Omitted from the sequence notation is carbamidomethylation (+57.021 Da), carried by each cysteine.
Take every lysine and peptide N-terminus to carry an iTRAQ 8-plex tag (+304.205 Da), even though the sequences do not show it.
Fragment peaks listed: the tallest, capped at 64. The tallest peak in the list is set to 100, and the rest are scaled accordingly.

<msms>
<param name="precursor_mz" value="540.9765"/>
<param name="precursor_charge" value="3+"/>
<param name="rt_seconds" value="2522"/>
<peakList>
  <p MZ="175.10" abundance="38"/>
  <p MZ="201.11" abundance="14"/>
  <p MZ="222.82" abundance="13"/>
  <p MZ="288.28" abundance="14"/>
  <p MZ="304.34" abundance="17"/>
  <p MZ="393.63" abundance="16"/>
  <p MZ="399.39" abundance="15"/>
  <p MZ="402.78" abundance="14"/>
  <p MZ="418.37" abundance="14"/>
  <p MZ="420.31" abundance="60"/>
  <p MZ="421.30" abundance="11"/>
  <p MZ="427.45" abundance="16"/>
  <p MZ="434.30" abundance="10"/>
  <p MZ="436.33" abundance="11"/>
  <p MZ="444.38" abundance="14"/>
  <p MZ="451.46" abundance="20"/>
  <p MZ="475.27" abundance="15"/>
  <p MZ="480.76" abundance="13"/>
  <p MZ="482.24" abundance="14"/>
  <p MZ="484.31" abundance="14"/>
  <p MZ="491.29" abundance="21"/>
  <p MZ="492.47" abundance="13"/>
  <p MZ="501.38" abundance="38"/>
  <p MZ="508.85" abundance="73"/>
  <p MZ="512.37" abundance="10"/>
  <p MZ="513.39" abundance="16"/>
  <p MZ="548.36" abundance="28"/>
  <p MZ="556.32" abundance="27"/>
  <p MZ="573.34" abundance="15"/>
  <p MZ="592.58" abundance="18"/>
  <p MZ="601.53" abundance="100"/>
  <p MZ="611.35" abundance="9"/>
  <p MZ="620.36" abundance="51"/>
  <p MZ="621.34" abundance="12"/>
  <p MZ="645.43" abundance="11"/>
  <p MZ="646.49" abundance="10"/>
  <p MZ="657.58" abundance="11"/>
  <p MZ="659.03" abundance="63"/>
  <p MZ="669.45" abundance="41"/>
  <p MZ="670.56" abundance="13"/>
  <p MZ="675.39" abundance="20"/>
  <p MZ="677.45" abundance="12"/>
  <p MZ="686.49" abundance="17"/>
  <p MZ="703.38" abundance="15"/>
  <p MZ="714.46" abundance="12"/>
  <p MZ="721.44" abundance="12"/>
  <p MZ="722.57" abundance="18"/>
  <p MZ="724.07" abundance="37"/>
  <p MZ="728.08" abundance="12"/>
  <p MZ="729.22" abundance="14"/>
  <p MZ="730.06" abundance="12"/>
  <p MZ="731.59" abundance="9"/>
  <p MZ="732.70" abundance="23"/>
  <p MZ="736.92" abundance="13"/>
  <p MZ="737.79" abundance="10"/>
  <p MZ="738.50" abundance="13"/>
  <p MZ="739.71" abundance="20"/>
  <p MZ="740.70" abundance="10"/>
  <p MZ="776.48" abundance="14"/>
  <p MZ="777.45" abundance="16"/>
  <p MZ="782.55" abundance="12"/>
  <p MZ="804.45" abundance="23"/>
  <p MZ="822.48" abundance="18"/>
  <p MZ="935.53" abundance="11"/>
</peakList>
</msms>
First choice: DAETTLLELRR, 99%
Mods: only the fixed ones | Error: -4.5 ppm | Intensity explained: 41% | Bond coverage: 9 of 10 | Precursor neutral mass: 1619.908 Da | Stretches of unproven order: L9-R10
Identified fragments:
y1	175.10
y3²⁺	222.82
b1	420.31
b1 isotope	421.30
y3	444.38
b2	491.29
y8²⁺	501.38
y4-NH3	556.32
y4	573.34
y10²⁺	601.53
b3	620.36
b3 isotope	621.34
y5	686.49
b4-H2O	703.38
b4	721.44
b10²⁺	724.07
b5-H2O	804.45
b5	822.48
b6	935.53

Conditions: The sample was sourced from Rattus rattus. Sample details: material: INS-1E insulinoma cells; strain: INS-1E. Cleavage enzyme: trypsin. The fragmentation method was CID, and the measurements were made on LTQ Orbitrap Velos. Fragment m/z values are accurate only to about 0.5.